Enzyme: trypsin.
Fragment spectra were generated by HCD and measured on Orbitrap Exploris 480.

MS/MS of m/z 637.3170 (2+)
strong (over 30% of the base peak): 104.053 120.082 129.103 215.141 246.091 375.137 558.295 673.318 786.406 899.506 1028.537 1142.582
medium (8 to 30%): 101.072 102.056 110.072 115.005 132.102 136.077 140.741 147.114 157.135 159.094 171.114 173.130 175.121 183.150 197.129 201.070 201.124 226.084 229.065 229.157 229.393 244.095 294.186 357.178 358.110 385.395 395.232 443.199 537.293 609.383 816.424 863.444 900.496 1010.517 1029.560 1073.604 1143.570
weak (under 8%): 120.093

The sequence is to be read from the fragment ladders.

At charge 2+, a precursor m/z of 637.3170 gives a neutral mass of 1272.619 Da.

y series, reading in from the C-terminus, initial value water plus a proton (19.018):
y1 147.114: +128.096 = K
y2 294.186: +147.072 = F
y3 395.232: +101.046 = T
y4 558.295: +163.063 = Y
y5 673.318: +115.023 = D
y6 786.406: +113.088 = L/I
y7 899.506: +113.100 = L/I
y8 1028.537: +129.031 = E
y9 1142.582: +114.045 = N
Gap between the last y ion and the whole peptide (MH+): 131.04 = M

The b ions, taken from the N-terminus, build up from a proton (1.007):
b2 246.091: +245.084 = possibly M + N (order not shown)
b3 375.137: +129.046 = E

Match = MNELLDYTFK, mass (calc.) = 1272.606 Da. The masses do not tell L from I, so that choice is not read from the ladders.

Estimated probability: 99%
Assigned peaks: immonium E at 102.06; immonium M at 104.05; immonium F at 120.08; y1-H2O at 129.10; immonium Y at 136.08; y1 at 147.11; internal NE-H2O at 226.08; b2-NH3 at 229.07; internal NE at 244.10; b2 at 246.09; y2 at 294.19; internal NEL at 357.18; b3-NH3 at 358.11; b3 at 375.14; y3 at 395.23; y4 at 558.30; y5 at 673.32; y6 at 786.41; y7 at 899.51; y8-H2O at 1010.52; y8 at 1028.54; y9 at 1142.58